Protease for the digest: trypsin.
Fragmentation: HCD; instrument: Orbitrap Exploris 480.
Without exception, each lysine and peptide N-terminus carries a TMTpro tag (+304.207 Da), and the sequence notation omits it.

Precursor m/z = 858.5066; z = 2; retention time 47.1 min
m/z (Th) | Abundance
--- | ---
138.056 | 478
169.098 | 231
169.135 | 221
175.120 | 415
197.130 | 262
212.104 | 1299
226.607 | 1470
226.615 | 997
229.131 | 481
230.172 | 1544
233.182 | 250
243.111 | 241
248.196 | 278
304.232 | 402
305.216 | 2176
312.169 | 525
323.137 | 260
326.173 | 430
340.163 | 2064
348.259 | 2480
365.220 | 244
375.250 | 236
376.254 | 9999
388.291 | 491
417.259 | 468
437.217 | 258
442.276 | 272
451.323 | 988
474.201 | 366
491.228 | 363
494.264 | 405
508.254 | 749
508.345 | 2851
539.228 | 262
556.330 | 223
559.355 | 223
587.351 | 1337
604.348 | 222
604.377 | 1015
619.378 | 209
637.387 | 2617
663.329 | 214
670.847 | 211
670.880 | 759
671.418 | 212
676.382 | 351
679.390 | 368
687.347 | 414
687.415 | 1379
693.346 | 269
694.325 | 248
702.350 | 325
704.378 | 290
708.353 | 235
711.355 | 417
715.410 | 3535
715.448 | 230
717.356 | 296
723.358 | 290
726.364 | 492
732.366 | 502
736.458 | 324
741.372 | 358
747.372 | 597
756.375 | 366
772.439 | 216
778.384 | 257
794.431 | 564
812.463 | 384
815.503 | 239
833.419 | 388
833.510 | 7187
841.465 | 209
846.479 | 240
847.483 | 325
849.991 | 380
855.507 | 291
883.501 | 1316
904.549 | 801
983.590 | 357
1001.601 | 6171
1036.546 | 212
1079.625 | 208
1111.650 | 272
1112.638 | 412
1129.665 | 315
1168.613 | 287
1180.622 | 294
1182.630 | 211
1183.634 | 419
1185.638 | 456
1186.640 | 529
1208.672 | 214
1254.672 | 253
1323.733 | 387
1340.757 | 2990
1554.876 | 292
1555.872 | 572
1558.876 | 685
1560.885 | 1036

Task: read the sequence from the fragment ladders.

The neutral mass of the precursor (m/z 858.5066, 2+) is 1714.999 Da.

In the y series, reading runs from the C-terminus and begins at water plus a proton (19.018):
y1 451.323: +432.305 = K(+304.21)
y2 508.345: +57.022 = G
y3 637.387: +129.042 = E
y4 736.458: +99.071 = V
y5 833.510: +97.052 = P
y6 904.549: +71.039 = A
y7 1001.601: +97.052 = P
y8 1129.665: +128.064 = Q
y10 1340.757: +211.092 = a gap that fits N + P (order open)
What is left from the last y ion to MH+: 375.25 = A with the terminal +304.21

b series from the N-terminal end, starting value H+ (1.007):
b1 376.254: +375.247 = A with the terminal +304.21
b3 587.351: +211.097 = a gap that fits N + P (order open)
b4 715.410: +128.059 = Q
b5 812.463: +97.053 = P
b6 883.501: +71.038 = A
b8 1079.625: +196.124 = a gap that fits P + V (order open)
b9 1208.672: +129.047 = E
Mass difference, last b ion to MH+ minus H2O: 489.32 = a gap that fits G + K(+304.21) (order open)

These steps get as far as A<211.097>QPAPVEGK, leaving the gaps open.

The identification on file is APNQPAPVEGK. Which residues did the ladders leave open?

Gap 211.097 -> PN (211.096)
Total: 1714.986 Da calculated, 1714.999 Da from the precursor.

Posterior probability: 99%
Fragment assignments:
169.098,internal PA
169.135,internal PV-CO
197.130,internal PV
212.104,internal PN
243.111,internal NQ
305.216,tag ion
326.173,internal PVE
340.163,internal PNQ
348.259,a1
365.220,internal PAPV
376.254,b1
417.259,y5 2+
437.217,internal PNQP
451.323,y1
494.264,internal PAPVE
508.254,internal PNQPA
508.345,y2
556.330,y8-H2O 2+
559.355,a3
587.351,b3
619.378,y3-H2O
637.387,y3
670.880,y10 2+
687.415,a4
715.410,b4
736.458,y4
812.463,b5
815.503,y5-H2O
833.510,y5
849.991,p-NH3 2+
855.507,a6
883.501,b6
904.549,y6
983.590,y7-H2O
1001.601,y7
1079.625,b8
1111.650,y8-H2O
1112.638,y8-NH3
1129.665,y8
1208.672,b9
1323.733,y10-NH3
1340.757,y10